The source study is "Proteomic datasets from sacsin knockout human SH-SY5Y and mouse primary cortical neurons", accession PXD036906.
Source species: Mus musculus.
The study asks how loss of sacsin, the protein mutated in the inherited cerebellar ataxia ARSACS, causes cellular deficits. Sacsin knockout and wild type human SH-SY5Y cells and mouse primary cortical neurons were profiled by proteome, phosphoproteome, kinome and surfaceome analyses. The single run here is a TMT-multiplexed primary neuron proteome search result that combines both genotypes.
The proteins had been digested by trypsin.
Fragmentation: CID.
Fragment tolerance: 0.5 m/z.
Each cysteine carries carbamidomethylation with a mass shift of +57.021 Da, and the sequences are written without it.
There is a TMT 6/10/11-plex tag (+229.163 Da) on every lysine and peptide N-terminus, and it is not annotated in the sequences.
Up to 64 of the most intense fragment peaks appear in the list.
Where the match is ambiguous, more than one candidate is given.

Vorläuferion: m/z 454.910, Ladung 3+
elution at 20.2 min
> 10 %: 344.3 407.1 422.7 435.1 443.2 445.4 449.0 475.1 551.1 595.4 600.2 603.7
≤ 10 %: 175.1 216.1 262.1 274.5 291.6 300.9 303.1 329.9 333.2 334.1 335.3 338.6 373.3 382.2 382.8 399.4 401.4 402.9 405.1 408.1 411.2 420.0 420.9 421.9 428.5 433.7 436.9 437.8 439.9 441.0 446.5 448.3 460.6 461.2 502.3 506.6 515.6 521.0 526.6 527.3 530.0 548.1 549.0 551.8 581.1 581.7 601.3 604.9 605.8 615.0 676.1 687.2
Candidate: SPSVSQSQASR
Posterior probability: 0.99
PTMs: only the fixed ones
Elemental formula: C52[13C]4H96N17[15N]O21
Intensity explained: 46%
Bonds covered: 8 of 10
From protein: Activity-dependent neuroprotector homeobox protein (Adnp, Q9Z103)
Location: 408-418
Taxon: Mus musculus
Residues whose order the peaks leave open: S1-P2, S3-V4
Identified fragments: y1 (175.1); y2 (262.1); y3 (333.2); y6^2 (338.6); b5^2 (344.3); y7^2 (382.2); y8-18^2 (422.7); y4-18 or b7-18^2 (443.2); parent-18^3 (449.0); y4 (461.2); y9^2 (475.1); y5 (548.1); y5 iso1 (549.0); b9^2 (551.1); b4 (600.2); b4 iso1 (601.3); b5 (687.2)